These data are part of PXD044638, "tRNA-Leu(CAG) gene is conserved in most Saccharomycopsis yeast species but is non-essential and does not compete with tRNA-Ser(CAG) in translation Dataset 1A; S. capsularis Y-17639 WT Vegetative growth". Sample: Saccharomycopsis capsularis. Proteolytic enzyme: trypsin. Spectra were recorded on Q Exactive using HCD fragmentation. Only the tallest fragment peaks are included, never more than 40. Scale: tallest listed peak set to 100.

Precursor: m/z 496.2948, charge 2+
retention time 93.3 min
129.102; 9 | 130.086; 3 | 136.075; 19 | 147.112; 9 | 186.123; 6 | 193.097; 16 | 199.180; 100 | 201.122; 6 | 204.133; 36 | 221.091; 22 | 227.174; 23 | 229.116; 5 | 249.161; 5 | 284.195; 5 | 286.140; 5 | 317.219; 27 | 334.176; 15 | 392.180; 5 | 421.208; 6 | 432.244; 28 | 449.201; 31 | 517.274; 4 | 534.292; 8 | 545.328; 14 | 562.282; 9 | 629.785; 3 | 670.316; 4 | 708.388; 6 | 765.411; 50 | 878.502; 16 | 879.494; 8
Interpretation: ILGYIDIGK - 0.99
Modified residues: none; Elemental formula: C47H78N10O13; Monoisotopic mass: 990.5750 Da; Matched intensity: 91%; Cleavages seen: 8 of 8; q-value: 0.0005; Precursor neutral mass: 990.575 Da; Order not fixed by the main ion series: none
Peaks accounted for: 129.102 is y1-H2O | 130.086 is y1-NH3 | 136.075 is imm. Y | 147.112 is y1 | 186.123 is y2-H2O | 193.097 is internal GY-CO | 199.180 is a2 | 201.122 is internal ID-CO | 204.133 is y2 | 221.091 is internal GY | 227.174 is b2 | 229.116 is internal ID | 284.195 is b3 | 286.140 is internal DIG | 317.219 is y3 | 334.176 is internal LGY | 392.180 is internal YID | 432.244 is y4 | 449.201 is internal GYID | 545.328 is y5 | 708.388 is y6 | 765.411 is y7 | 878.502 is y8